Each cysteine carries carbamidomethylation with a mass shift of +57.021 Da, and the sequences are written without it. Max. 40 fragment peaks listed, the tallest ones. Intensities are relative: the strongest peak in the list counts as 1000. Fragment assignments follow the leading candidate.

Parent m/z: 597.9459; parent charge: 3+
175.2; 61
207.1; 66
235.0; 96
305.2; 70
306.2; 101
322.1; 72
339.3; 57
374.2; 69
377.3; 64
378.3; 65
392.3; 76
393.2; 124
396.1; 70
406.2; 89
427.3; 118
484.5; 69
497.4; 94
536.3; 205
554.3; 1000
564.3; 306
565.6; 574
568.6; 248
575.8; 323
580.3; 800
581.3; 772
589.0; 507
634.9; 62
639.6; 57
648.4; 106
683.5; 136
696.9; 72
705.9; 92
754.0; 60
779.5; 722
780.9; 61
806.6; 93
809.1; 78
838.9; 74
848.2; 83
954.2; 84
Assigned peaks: y1 (175.2); a2 (207.1); b2 (235.0); y5++ (339.3); y3 (427.3); b4 (497.4); y4 (564.3); y13+++ (565.6); y10-H2O++ (639.6); y10++ (648.4); b11++ (683.5); y11++ (705.9); y12++ (779.5); y6 (806.6); y13++ (848.2)
Rank 1: PHFDKETMEIHHDR
P(correct): 0.99
Molecular formula: C77H114N24O24S; Error: +0.0 ppm; Matched intensity: 34%; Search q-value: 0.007; Protein match: Superoxide dismutase [Mn/Fe] 1 (sodA, P0A0J1); Location: 17-30; Taxon: Staphylococcus aureus; Peptide ends: one end was not made by the enzyme; Order not shown by the fragments: K5-M8, H12-D13

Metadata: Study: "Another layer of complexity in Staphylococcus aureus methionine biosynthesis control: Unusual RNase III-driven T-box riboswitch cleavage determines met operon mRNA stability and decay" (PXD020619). Taxonomy: Staphylococcus aureus subsp. aureus str. Newman. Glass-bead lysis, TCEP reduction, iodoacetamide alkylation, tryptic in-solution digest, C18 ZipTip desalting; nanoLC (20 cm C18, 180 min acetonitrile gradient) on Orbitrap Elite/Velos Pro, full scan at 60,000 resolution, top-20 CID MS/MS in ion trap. Conditions of this sample: strain: Newman; material: cells; medium: chemically defined medium without methionine; treatment: methionine addition after methionine deprivation; dose: 10 mM methionine. Digested with trypsin. The fragment scans are low resolution (about ±0.5 m/z).